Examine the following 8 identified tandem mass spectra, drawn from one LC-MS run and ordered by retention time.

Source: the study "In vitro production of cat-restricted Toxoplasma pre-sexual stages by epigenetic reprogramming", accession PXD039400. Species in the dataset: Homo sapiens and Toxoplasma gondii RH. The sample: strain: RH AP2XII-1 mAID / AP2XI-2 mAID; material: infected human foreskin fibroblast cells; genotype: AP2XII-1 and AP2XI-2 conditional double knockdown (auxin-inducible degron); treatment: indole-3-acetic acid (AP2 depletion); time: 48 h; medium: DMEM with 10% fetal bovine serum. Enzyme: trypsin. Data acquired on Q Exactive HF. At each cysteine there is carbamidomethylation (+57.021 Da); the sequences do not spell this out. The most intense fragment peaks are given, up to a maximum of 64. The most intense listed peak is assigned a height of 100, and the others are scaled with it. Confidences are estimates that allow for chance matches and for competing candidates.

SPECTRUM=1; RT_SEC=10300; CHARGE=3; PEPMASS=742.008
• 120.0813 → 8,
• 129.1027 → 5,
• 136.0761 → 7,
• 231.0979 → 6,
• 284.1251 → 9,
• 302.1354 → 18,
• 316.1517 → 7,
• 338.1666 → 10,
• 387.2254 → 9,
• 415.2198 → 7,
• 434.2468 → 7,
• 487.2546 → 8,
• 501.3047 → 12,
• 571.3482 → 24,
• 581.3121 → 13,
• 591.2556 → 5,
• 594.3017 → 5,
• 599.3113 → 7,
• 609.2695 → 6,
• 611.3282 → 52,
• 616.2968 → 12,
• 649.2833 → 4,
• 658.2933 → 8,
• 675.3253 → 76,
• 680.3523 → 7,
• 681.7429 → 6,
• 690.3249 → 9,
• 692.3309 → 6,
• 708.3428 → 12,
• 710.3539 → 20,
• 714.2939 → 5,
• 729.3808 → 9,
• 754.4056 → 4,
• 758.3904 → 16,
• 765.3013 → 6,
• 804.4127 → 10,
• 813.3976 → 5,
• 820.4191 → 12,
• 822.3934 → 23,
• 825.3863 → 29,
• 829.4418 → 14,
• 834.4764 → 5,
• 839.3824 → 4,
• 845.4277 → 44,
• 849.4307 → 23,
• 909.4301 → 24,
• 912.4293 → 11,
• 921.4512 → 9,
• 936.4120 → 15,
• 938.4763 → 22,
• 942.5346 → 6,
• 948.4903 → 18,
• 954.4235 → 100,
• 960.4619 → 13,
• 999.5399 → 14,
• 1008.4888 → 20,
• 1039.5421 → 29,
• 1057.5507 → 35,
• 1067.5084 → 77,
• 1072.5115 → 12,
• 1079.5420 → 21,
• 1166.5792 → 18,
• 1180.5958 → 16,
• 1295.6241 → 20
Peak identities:
| m/z | ion |
|---|---|
| 675.33 | y_5 |
| 338.17 | y_5^2+ |
| 822.39 | y_6 |
| 909.43 | y_7 |
| 609.27 | b_5 |
| 708.34 | b_6 |
| 611.33 | y_5-CH4SO |
| 658.29 | y_5-NH3 |
| 758.39 | y_6-CH4SO |
| 845.43 | y_7-CH4SO |
| 1008.49 | y_8-CH4SO |
| 591.26 | b_5-H2O |
| 690.32 | b_6-H2O |
| 120.08 | immonium F |
| 136.08 | immonium Y |
Top hit: FCTSLVLESDYSFPQM[+15.9949]QR
Assignment confidence: 90%
Probably mixed in: VSDLIEDEFGVMK (2+, m/z 741.37): b_3 302.14, b_4 415.22, y_4 434.25, y_5 581.31, y_6 710.35, y_7 825.39, y_8 954.42, y_9 1067.51, y_10 1180.60, y_11 1295.62

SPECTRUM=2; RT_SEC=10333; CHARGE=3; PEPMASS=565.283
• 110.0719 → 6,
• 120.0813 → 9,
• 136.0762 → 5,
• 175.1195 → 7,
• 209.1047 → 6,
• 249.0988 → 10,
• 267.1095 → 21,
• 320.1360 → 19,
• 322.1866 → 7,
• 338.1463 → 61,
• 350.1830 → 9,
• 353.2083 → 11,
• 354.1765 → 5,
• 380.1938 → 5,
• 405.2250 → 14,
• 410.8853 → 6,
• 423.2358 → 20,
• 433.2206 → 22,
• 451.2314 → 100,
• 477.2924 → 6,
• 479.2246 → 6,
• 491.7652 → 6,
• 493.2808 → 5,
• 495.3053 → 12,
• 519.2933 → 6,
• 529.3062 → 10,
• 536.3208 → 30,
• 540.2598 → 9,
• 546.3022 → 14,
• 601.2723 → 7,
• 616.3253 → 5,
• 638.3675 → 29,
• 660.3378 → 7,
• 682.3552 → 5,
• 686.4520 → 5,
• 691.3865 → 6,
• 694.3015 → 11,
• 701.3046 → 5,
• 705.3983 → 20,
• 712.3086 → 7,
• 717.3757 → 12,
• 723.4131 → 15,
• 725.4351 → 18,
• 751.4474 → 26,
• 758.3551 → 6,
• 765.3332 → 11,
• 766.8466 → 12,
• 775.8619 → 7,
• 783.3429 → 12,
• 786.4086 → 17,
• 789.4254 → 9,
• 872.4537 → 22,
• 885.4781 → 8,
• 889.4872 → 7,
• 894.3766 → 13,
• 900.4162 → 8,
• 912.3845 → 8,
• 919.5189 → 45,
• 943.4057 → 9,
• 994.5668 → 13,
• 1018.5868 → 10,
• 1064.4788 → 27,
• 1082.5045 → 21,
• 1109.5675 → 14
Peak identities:
| m/z | ion |
|---|---|
| 175.12 | y_1 |
| 638.37 | y_5 |
| 751.45 | y_6 |
| 1109.57 | y_9 |
| 943.41 | b_8 |
| 919.52 | y_7-H2O |
| 660.34 | y_11-NH3^2+ |
| 717.38 | y_12-H2O^2+ |
| 120.08 | immonium F |
Top hit: NQDNLDGWLSFTKR
Assignment confidence: 90%

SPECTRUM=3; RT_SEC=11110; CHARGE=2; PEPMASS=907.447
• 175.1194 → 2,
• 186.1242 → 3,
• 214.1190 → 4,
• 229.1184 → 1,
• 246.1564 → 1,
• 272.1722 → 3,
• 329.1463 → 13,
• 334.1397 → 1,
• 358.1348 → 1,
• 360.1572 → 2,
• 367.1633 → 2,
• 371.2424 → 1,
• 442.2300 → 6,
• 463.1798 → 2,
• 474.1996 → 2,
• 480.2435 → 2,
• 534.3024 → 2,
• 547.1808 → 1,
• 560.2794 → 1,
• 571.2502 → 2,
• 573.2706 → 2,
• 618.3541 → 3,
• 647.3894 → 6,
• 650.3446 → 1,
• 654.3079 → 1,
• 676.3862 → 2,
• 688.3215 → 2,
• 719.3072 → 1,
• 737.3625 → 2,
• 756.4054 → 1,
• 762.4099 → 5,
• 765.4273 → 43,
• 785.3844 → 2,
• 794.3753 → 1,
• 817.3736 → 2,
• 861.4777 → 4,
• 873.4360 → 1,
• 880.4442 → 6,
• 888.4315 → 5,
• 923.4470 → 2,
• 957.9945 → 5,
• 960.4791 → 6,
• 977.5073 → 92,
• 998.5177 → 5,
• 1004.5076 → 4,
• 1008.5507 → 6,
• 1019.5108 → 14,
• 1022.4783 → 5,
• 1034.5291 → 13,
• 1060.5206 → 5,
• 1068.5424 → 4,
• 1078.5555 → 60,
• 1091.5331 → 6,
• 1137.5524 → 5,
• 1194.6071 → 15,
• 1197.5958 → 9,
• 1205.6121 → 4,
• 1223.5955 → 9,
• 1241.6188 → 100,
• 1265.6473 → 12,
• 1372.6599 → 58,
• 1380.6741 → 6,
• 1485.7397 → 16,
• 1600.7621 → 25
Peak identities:
| m/z | ion |
|---|---|
| 175.12 | y_1 |
| 618.35 | y_6 |
| 765.43 | y_7 |
| 977.51 | y_9 |
| 1078.56 | y_10 |
| 1241.62 | y_11 |
| 1372.66 | y_12 |
| 1485.74 | y_13 |
| 1600.76 | y_14 |
| 214.12 | b_2 |
| 329.15 | b_3 |
| 442.23 | b_4 |
| 573.27 | b_5 |
| 371.24 | y_3-H2O |
| 960.48 | y_9-NH3 |
| 719.31 | b_6-NH3 |
| 186.12 | a_2 |
| 229.12 | internal-DL |
| 360.16 | internal-DLM |
Top hit: NVDLMYTPDFGATITR
Assignment confidence: 99%

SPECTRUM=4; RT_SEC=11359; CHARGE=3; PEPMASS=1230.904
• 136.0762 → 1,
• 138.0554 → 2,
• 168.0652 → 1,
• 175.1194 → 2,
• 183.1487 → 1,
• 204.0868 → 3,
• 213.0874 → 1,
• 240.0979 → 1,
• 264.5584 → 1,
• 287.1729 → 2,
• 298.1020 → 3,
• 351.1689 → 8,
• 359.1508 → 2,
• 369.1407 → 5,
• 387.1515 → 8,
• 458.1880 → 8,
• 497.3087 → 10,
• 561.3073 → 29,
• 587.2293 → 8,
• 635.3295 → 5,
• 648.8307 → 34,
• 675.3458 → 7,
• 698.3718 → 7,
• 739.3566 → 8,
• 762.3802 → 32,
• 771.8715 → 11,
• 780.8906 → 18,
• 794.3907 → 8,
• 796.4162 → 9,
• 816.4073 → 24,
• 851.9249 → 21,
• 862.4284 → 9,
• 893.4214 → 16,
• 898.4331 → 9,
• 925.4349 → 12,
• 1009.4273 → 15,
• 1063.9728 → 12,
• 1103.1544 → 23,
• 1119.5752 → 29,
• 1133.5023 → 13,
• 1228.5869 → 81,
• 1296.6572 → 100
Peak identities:
| m/z | ion |
|---|---|
| 351.17 | y_3 |
| 561.31 | y_5 |
| 675.35 | y_6 |
| 762.38 | y_7 |
| 925.43 | y_8 |
| 893.42 | b_9 |
| 1119.58 | b_11 |
| 739.36 | b_14^2+ |
| 1228.59 | b_24^2+ |
| 287.17 | y_3-CH4SO |
| 497.31 | y_5-CH4SO |
| 780.89 | b_15-H2O^2+ |
| 816.41 | b_16-H2O^2+ |
| 851.92 | b_17-H2O^2+ |
| 136.08 | immonium Y |
Top hit: EGSPLSQGHLLTEQTAAVYDAETGM[+15.9949]YYSNPIGM[+15.9949]K
Assignment confidence: 90%

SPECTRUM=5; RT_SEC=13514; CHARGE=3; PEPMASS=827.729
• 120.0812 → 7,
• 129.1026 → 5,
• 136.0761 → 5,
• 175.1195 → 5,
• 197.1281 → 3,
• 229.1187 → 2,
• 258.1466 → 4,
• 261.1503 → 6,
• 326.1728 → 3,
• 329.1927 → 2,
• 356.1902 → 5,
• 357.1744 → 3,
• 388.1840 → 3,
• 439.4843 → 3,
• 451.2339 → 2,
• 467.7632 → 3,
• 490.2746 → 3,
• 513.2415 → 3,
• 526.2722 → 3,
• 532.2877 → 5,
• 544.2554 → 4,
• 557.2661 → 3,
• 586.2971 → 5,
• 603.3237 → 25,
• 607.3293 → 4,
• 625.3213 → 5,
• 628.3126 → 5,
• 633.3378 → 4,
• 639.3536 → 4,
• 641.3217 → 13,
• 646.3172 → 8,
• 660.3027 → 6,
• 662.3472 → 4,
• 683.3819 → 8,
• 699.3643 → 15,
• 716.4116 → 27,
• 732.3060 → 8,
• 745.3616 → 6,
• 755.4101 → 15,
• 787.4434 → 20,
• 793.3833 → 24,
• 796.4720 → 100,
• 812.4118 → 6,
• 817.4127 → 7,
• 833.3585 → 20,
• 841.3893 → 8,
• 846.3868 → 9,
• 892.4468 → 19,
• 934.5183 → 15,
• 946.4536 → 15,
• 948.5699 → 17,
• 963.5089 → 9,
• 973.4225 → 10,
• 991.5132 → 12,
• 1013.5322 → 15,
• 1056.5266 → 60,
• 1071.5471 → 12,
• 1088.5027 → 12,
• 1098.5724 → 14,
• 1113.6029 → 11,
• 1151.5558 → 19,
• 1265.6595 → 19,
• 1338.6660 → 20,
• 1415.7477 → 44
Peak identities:
| m/z | ion |
|---|---|
| 175.12 | y_1 |
| 532.29 | y_4 |
| 603.32 | y_5 |
| 716.41 | y_6 |
| 787.44 | y_7 |
| 934.52 | y_8 |
| 467.76 | y_8^2+ |
| 1151.56 | y_10 |
| 660.30 | b_7 |
| 846.39 | b_8 |
| 1088.50 | b_10 |
| 586.30 | y_5-NH3 |
| 745.36 | y_13-NH3^2+ |
| 513.24 | b_6-H2O |
| 129.10 | a_2 |
| 120.08 | immonium F |
Top hit: GVSGMVEWELNQGCFAIAQQTR
Assignment confidence: 90%

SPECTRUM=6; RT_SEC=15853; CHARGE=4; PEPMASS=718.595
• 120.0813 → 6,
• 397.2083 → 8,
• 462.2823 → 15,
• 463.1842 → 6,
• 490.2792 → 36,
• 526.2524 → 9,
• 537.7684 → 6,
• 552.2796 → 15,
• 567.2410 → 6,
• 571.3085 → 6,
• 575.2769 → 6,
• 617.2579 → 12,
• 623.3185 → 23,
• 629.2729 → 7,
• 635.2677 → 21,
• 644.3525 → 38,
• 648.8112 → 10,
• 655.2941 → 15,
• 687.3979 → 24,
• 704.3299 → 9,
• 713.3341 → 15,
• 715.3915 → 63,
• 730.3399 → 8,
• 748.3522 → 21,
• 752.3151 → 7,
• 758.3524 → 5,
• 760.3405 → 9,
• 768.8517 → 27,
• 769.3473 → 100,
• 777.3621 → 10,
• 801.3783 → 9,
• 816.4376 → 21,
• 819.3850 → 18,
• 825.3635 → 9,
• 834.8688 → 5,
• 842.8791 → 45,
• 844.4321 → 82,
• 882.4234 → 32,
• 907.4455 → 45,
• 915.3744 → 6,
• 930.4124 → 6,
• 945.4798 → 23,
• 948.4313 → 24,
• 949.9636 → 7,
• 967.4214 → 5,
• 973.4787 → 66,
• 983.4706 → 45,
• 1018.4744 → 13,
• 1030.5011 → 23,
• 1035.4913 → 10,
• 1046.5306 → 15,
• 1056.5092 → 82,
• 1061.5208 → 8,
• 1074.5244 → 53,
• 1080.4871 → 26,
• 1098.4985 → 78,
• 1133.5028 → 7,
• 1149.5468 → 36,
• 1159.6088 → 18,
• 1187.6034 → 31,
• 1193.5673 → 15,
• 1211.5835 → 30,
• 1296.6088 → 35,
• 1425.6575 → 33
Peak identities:
| m/z | ion |
|---|---|
| 552.28 | y_5 |
| 623.32 | y_6 |
| 907.45 | y_8 |
| 1149.55 | y_10 |
| 575.28 | y_10^2+ |
| 1296.61 | y_11 |
| 648.81 | y_11^2+ |
| 1425.66 | y_12 |
| 713.33 | y_12^2+ |
| 777.36 | y_13^2+ |
| 842.88 | y_14^2+ |
| 490.28 | b_4 |
| 644.35 | b_6 |
| 715.39 | b_7 |
| 844.43 | b_8 |
| 973.48 | b_9 |
| 1074.52 | b_10 |
| 537.77 | b_10^2+ |
| 1187.60 | b_11 |
| 1018.47 | y_9-NH3 |
| 704.33 | y_12-H2O^2+ |
| 768.85 | y_13-NH3^2+ |
| 1056.51 | b_10-H2O |
| 462.28 | a_4 |
| 687.40 | a_7 |
| 816.44 | a_8 |
| 945.48 | a_9 |
| 1046.53 | a_10 |
| 1159.61 | a_11 |
| 120.08 | immonium F |
Top hit: RYGLPGAEETLMQEFNQHFASGNFK
Assignment confidence: 99%

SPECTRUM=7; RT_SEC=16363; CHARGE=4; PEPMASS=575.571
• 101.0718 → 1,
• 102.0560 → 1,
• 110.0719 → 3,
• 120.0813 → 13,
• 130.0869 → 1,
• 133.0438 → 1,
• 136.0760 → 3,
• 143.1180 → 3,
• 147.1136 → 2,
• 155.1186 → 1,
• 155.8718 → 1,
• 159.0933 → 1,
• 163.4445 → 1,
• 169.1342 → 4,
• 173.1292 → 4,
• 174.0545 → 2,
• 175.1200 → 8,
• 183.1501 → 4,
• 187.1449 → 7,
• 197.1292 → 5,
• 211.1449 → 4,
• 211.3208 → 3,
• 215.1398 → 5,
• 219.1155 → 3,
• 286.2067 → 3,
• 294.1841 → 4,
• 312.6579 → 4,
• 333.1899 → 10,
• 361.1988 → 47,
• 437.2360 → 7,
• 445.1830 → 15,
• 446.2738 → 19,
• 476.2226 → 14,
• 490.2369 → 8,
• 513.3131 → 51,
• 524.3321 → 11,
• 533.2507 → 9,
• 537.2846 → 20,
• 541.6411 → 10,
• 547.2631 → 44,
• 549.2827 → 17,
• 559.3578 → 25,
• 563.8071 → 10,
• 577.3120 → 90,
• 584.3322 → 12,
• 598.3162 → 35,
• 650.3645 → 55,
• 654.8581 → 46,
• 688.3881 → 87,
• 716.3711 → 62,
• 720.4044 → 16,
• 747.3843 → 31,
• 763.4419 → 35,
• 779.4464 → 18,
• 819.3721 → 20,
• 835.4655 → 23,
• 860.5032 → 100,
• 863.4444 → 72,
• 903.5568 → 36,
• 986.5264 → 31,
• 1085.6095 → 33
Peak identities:
| m/z | ion |
|---|---|
| 175.12 | y_1 |
| 361.20 | y_2 |
| 476.22 | y_3 |
| 547.26 | y_4 |
| 747.38 | y_6 |
| 1085.61 | y_19^2+ |
| 333.19 | b_6^2+ |
| 563.81 | b_10^2+ |
| 720.40 | b_13^2+ |
| 598.32 | b_11-H2O^2+ |
| 654.86 | b_12-H2O^2+ |
| 102.06 | a_1 |
| 549.28 | internal-PNHSL |
| 110.07 | immonium H |
| 159.09 | immonium W |
Top hit: EALHTLLPNHSLLISLADWR
Assignment confidence: 90%
Probably mixed in: LRDSPFFPLLTNFR (3+, m/z 574.98): y_5 650.36, b_6 716.37, y_6 763.44, y_7 860.50, b_7 863.44

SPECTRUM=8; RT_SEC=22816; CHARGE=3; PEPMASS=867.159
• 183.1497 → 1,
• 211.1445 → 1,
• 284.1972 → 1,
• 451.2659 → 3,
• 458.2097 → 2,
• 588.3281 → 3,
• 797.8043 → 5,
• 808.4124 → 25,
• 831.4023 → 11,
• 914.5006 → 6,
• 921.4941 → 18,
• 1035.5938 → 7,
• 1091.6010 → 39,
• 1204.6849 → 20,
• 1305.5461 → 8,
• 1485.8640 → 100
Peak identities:
| m/z | ion |
|---|---|
| 451.27 | y_3 |
| 588.33 | y_4 |
| 808.41 | y_6 |
| 921.49 | y_7 |
| 1091.60 | y_9 |
| 1204.68 | y_10 |
| 1485.86 | y_13 |
| 284.20 | b_3 |
| 183.15 | internal-LP-CO |
| 211.14 | internal-LP |
Top hit: GILPLVGM[+15.9949]AM[+15.9949]VPALLGLIGYHLYR
Assignment confidence: 90%